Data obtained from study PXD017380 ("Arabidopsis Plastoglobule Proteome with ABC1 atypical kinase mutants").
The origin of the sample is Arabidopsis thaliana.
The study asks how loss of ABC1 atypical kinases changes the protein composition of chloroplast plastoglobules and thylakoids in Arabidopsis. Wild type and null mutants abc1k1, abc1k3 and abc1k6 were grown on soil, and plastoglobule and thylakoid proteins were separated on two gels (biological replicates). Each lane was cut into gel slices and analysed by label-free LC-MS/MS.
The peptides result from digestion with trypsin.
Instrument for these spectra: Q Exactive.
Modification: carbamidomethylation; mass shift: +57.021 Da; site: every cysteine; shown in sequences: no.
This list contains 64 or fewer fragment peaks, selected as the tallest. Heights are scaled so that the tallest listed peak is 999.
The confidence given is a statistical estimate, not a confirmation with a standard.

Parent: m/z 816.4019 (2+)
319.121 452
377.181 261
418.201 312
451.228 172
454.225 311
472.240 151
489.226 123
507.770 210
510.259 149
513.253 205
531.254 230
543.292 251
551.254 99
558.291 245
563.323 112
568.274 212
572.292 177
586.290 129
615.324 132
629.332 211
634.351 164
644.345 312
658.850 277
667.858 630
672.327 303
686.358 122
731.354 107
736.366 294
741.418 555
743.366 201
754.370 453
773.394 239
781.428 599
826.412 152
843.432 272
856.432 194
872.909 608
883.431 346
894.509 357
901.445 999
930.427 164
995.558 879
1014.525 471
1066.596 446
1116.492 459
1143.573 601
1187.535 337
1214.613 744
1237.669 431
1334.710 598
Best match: EGAITGGPAFIEAVGEN - 99%
Precursor mass error: +3.3 ppm
Explained intensity: 37%
From protein: UPF0603 protein At1g54780, chloroplastic (At1g54780, Q9ZVL6)
Residues: 176-192
Organism: Arabidopsis thaliana
Order taken from the database: E1-T5, P8-A9, G15-N17
Fragment annotation: y3 at 319.121 | y4 at 418.201 | y5 at 489.226 | y7 at 731.354 | b5 at 472.240 | b7 at 586.290 | b9 at 754.370 | b10 at 901.445 | b11 at 1014.525 | b12 at 1143.573 | b13 at 1214.613 | b5-H2O at 454.225 | b7-H2O at 568.274 | b9-H2O at 736.366 | b10-H2O at 883.431 | a7 at 558.291 | internal PAFIEA at 629.332